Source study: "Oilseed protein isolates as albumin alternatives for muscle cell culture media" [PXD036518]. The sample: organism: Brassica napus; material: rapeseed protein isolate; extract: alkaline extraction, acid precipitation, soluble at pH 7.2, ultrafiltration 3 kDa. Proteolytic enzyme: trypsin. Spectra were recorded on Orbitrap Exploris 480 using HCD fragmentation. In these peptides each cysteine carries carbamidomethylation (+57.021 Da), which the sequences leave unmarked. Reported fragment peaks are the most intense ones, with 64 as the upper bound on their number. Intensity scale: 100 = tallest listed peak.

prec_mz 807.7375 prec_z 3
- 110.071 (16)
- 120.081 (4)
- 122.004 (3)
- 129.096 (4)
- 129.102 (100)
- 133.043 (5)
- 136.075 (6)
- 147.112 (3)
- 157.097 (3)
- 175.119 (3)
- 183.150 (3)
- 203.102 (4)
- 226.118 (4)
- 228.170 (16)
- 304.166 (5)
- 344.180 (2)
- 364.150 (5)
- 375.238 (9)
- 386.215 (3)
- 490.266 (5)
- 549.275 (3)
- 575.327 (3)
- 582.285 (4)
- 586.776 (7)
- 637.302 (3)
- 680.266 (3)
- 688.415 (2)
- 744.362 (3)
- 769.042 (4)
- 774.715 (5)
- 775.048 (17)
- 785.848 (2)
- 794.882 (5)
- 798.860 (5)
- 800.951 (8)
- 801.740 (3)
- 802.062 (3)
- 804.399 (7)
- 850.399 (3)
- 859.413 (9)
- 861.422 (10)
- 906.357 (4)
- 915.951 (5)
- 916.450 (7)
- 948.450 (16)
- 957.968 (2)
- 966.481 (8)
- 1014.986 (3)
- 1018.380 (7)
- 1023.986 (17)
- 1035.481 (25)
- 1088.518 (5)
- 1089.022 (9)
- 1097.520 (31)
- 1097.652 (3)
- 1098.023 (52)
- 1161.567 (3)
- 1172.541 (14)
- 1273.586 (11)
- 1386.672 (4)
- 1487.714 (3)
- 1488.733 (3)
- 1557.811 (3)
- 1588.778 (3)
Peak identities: [(175.12, "y1 +R"), (386.22, "y4 +GGP"), (549.28, "y5 +Y"), (804.40, "y8 +PAS"), (861.42, "y9 +G"), (948.45, "y10 +S"), (1035.48, "y11 +S"), (1172.54, "y12 +H"), (586.78, "y12++"), (1273.59, "y13 +T"), (637.30, "y13++"), (1386.67, "y14 +L"), (1487.71, "y15 +T"), (744.36, "y15++"), (1588.78, "y16 +T"), (794.88, "y16++"), (859.41, "y17++ +E"), (915.95, "y18++ +I"), (966.48, "y19++ +T"), (1023.99, "y20++ +N(deam)"), (1097.52, "y21++ +F"), (1161.57, "y22++ +K"), (774.72, "y22+++"), (228.17, "b2 +VK"), (375.24, "b3 +F"), (490.27, "b4 +N(deam)"), (850.40, "y17-H2O++"), (957.97, "y19-NH3++"), (1014.99, "y20-H2O++"), (1088.52, "y21-H2O++"), (801.74, "p-H2O+++"), (802.06, "p-NH3+++"), (203.10, "internal-TT"), (226.12, "internal-GPA"), (344.18, "internal-TIE"), (364.15, "internal-FN(deam)T"), (110.07, "immonium H"), (120.08, "immonium F"), (136.08, "immonium Y"), (916.45, "y18++ 13C"), (1089.02, "y21-H2O++ 13C"), (1098.02, "y21++ 13C")]
Top hit: VKFN(deam)TIETTLTHSSGPASYGGPR (prob. 0.99)
PTMs: deamidation on N4; Monoisotopic mass: 2420.1972 Da; Share of listed intensity explained: 65%; Bond coverage: 18 of 22; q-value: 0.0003